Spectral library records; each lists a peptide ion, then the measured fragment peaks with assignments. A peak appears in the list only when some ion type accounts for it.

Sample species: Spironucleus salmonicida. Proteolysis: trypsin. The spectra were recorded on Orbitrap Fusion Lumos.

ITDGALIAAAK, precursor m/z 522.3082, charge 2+
mz[129.102] = 13 "y1-H2O"
mz[130.086] = 9 "y1-NH3"
mz[187.143] = 57 "a2"
mz[201.123] = 10 "y2-NH3"
mz[215.138] = 36 "b2"
mz[218.149] = 9 "y2"
mz[244.092] = 9 "internal-DGA"
mz[360.222] = 27 "y4"
mz[473.307] = 12 "y5"
mz[714.449] = 30 "y8"
mz[829.474] = 100 "y9"
mz[930.522] = 84 "y10"
Conf.: firm

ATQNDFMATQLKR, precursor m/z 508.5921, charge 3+
mz[120.080] = 29 "Imm-F"
mz[145.097] = 23 "a2"
mz[173.091] = 17 "b2"
mz[175.118] = 36 "y1"
mz[230.076] = 10 "internal-ND"
mz[230.113] = 8 "internal-TQ"
mz[303.212] = 11 "y2"
mz[323.204] = 8 "y5^2"
mz[349.717] = 9 "y6-H2O^2"
mz[358.723] = 24 "y6^2"
mz[377.144] = 8 "internal-NDF"
mz[416.296] = 20 "y3"
mz[424.244] = 38 "y7^2"
mz[497.776] = 26 "y8^2"
mz[544.355] = 23 "y4"
mz[555.288] = 19 "y9^2"
mz[612.309] = 22 "y10^2"
mz[645.402] = 58 "y5"
mz[667.335] = 19 "y11-H2O^2"
mz[667.833] = 46 "y11-NH3^2"
mz[716.438] = 100 "y6"
mz[847.481] = 56 "y7"
mz[994.546] = 26 "y8"
mz[1109.578] = 8 "y9"
Conf.: firm